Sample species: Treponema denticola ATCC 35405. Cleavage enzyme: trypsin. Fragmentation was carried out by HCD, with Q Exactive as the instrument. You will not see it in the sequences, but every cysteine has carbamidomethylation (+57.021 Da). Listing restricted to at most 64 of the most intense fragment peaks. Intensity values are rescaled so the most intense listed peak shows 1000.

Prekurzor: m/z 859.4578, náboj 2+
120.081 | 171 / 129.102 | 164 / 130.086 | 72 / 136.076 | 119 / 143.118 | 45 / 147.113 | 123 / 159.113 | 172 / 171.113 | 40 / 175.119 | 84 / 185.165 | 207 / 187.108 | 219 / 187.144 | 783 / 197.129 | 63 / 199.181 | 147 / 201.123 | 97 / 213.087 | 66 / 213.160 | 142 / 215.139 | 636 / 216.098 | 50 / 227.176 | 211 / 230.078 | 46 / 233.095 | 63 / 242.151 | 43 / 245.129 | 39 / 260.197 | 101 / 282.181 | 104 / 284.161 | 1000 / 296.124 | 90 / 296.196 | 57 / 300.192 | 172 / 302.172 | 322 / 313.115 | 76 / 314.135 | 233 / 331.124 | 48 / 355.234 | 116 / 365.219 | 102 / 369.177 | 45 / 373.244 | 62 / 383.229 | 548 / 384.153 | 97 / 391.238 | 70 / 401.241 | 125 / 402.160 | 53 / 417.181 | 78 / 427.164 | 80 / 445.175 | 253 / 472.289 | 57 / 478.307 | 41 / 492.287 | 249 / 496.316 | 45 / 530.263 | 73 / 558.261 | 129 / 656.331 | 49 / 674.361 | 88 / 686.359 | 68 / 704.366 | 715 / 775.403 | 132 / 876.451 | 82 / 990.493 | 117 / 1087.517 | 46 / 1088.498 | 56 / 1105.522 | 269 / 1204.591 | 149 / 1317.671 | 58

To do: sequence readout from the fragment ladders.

Since the precursor at m/z 859.4578 has charge 2+, its neutral mass is 1716.901 Da.

y series, read from the C-terminus, starting from water plus a proton (19.018):
y1 147.113: +128.095 = K
y2 260.197: +113.084 = L/I
y3 391.238: +131.041 = M
y4 492.287: +101.049 = T
y6 704.366: +212.079 = possibly D + P (order not shown)
y7 775.403: +71.037 = A
y8 876.451: +101.048 = T
y9 990.493: +114.042 = N
y10 1105.522: +115.029 = D
y11 1204.591: +99.069 = V
y12 1317.671: +113.080 = L/I
Whole peptide (MH+) minus the last y ion: 400.24 = an open gap

Reading from the N-terminal end, the b series starts at a proton (1.007):
b2 215.139: +214.132 = possibly L/I + T (order not shown)
b3 302.172: +87.033 = S
b4 401.241: +99.069 = V

These steps get as far as <214.132>SVLVDNTA<212.079>TMLK, leaving the gaps open. Read L as L or I.

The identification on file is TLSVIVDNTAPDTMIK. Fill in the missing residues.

- TL: calculated 214.132, observed 214.132
- PD: calculated 212.080, observed 212.079
Peptide mass: 1716.897 Da (calculated).

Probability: 0.99
Explained peaks:
284.161	b3-H2O
187.144	a2
704.366	y6
215.139	b2
383.229	b4-H2O
302.172	b3
1105.522	y10
445.175	internal PDTM
492.287	y4
314.135	internal PDT
187.108	internal SV
185.165	internal VI-CO
300.192	internal LSV
159.113	internal SV-CO
129.102	y1-H2O
1204.591	y11
213.160	internal VI
775.403	y7
558.261	internal PDTMI
401.241	b4
147.113	y1
990.493	y9
282.181	internal LSV-H2O
260.197	y2
201.123	internal LS
296.124	internal PDT-H2O
876.451	y8
313.115	internal DNT-H2O
130.086	y1-NH3
391.238	y3
686.359	y6-H2O
213.087	internal PD
197.129	b2-H2O
233.095	internal TM
373.244	a4
1317.671	y12
1088.498	y10-NH3
402.160	internal DNTA
216.098	internal NT
331.124	internal DNT
230.078	internal DN
1087.517	y10-H2O
496.316	b5-H2O